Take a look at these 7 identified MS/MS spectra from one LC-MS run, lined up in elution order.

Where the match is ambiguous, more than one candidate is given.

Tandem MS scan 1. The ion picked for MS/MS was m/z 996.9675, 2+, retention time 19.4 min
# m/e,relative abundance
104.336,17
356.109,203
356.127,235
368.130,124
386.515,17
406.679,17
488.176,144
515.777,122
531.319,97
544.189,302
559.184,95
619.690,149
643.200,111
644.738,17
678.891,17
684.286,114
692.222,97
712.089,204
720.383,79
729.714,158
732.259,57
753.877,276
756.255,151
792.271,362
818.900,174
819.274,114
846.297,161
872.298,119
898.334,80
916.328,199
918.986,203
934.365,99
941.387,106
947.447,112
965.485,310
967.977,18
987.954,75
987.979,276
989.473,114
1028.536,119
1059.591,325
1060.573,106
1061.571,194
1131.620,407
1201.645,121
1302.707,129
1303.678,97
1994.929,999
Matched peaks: y4 (531.32) | y10 (1059.59) | y12 +AA (1201.65) | y13 +T (1302.71) | y15^2+ +GM(ox) (753.88) | b5 (544.19) | b7 +M(ox)T (792.27) | b9-H2O (916.33) | b10-CH4SO (941.39) | precursor-H2O^2+ (987.95)
Interpretation: (ac)-AEDEGM(ox)TAAAPSSSVKDIR
Confidence in the match: 90%

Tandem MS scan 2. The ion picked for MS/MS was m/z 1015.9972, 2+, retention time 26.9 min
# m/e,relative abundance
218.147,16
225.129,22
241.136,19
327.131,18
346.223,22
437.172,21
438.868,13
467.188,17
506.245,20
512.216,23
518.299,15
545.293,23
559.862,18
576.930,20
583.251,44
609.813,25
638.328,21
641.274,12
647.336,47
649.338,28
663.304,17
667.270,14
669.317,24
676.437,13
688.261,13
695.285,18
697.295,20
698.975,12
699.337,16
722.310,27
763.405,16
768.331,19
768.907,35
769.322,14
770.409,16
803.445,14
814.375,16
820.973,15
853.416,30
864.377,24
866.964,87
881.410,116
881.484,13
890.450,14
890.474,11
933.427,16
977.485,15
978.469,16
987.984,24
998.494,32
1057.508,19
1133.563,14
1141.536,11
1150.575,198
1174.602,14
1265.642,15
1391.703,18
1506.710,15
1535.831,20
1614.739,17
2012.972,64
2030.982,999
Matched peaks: y2 +AK (218.15) | y6 (518.30) | y7 +E (647.34) | y10 +SGV (890.45) | y12 +PY (1150.58) | y15 +GAL (1391.70) | y19^2+ (853.42) | b7 (512.22) | b8 +A (583.25) | b10 +GG (697.30) | b11 +A (768.33) | b12 +L (881.41) | b13 +P (978.47) | b14 +Y (1141.54) | b19 (1614.74) | y12-NH3 (1133.56) | b6-H2O (437.17) | precursor (2030.98)
Interpretation: GPGGGEGAGGALPYSGVETAAGAK
Confidence in the match: 99%

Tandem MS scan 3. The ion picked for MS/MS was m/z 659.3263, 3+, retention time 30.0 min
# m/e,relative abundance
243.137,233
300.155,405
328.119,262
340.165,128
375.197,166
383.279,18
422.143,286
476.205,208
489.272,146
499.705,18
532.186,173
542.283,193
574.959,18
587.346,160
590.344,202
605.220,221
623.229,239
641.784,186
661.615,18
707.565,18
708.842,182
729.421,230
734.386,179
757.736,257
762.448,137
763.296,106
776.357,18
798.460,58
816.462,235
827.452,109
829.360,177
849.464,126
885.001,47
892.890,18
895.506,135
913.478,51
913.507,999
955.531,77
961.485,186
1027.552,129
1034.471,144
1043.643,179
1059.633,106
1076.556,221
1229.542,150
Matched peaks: y3 +AER (375.20) | y5 +VL (587.35) | y7 +AA (729.42) | y8 +S (816.46) | y9 +P (913.51) | b3 +VAE (300.16) | b5 +LE (542.28) | y9-H2O (895.51) | y14-H2O^2+ (708.84) | b12-H2O (1229.54)
Interpretation: VAELESEM(ox)GTPSAAVLAER
Confidence in the match: 90%

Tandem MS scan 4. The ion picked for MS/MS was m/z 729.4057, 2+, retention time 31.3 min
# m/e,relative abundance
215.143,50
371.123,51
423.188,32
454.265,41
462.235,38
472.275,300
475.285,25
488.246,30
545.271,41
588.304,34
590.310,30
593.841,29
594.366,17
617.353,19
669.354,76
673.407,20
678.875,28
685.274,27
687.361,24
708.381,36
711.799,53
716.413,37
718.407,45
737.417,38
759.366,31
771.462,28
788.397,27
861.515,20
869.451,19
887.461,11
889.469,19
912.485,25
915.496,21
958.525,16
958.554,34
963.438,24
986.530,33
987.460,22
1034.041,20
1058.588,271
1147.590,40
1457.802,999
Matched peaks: y4 (472.28) | y6 +FV (718.41) | y10 (1058.59) | y11^2+ +K (593.84) | b7 (669.35) | b9 +AF (887.46) | b10 +V (986.53) | y4-H2O (454.27) | b9-H2O (869.45) | precursor (1457.80) | int PTAAF (488.25)
Interpretation: DGVKPTAAFVPLDK
Confidence in the match: 90%

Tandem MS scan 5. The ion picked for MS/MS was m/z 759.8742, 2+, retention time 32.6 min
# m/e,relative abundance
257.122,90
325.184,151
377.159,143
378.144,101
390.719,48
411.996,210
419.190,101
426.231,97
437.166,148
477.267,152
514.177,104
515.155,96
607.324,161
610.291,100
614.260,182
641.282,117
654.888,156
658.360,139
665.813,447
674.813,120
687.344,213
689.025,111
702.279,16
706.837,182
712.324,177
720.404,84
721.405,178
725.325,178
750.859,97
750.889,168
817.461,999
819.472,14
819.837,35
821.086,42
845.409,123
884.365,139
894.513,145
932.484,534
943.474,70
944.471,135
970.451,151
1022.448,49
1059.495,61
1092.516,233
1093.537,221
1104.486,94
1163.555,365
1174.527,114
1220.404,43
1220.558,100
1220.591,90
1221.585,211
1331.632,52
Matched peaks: y5 (607.32) | y6 +L (720.40) | y7 +P (817.46) | y8 +D (932.48) | y9 +C(cam) (1092.52) | y10 +A (1163.56) | y11 +G (1220.56) | y12^2+ +Q (674.81) | b7 (702.28) | b10 +PLF (1059.50) | y12-H2O^2+ (665.81) | precursor-H2O^2+ (750.86)
Interpretation: AVQGAC(cam)DPLFVDAR
Confidence in the match: 99%

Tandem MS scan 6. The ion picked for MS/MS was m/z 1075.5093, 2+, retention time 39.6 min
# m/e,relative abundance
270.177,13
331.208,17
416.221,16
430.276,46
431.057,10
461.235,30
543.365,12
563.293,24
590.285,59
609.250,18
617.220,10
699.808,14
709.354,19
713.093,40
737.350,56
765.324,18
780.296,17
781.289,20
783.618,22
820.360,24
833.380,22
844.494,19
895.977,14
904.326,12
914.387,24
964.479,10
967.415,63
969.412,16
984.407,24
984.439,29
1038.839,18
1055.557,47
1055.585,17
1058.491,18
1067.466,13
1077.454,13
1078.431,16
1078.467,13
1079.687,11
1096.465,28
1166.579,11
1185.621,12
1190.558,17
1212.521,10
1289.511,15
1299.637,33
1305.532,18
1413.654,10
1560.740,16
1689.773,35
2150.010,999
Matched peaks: y3 +GVR (331.21) | y4 +V (430.28) | y5 +I (543.37) | y10 (1055.56) | y13 +DDQ (1413.65) | y14 +F (1560.74) | y15 +E (1689.77) | b4 (461.24) | b5 +E (590.29) | b6 +F (737.35) | b8 +DD (967.42) | y11-NH3 (1166.58) | b9-H2O (1077.45) | b9-NH3 (1078.43) | b11-H2O (1289.51) | a3 (270.18) | a6 (709.35) | precursor (2150.01)
Interpretation: SPLYEFDDQPDDANIVGVR
Confidence in the match: 90%

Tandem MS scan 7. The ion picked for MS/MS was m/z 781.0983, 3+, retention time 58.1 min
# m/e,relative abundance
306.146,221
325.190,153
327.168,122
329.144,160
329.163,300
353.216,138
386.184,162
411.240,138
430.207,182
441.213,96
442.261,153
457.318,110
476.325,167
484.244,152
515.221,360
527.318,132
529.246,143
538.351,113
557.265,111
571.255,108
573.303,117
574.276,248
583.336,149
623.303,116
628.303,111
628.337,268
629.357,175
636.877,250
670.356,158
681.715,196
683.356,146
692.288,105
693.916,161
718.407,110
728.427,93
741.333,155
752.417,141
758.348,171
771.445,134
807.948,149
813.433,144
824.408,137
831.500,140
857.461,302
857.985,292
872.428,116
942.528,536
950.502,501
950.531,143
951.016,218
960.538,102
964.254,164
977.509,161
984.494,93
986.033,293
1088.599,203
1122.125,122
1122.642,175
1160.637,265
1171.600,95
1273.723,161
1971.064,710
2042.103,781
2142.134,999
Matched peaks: y6 (718.41) | y7 +L (831.50) | y8 +E (960.54) | y9 +Q (1088.60) | y14^2+ (807.95) | y15^2+ +V (857.46) | y16^2+ +W (950.50) | y17 +A (1971.06) | y17^2+ (986.03) | y18 +A (2042.10) | b5 (442.26) | b6 +W (628.34) | y4-H2O (457.32) | y8-H2O (942.53) | y17-NH3^2+ (977.51) | b4-H2O (353.22) | int VND (329.14) | int AAW (329.16) | int TAAW (430.21)
Interpretation: VVTAAWVNDLLAQELDQLKSK
Confidence in the match: 90%

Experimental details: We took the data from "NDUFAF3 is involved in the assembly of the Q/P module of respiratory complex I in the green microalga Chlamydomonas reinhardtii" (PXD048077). organism=Chlamydomonas reinhardtii. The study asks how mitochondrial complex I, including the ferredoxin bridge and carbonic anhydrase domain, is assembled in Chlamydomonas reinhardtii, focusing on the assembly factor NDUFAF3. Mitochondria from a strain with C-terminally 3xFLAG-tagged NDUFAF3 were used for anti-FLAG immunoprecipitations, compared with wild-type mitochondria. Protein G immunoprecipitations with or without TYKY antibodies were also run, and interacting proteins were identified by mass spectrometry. Conditions of this sample: material: purified mitochondria; extract: immunoprecipitation eluate. The protein sample was treated with trypsin for digestion. Recorded on Q Exactive.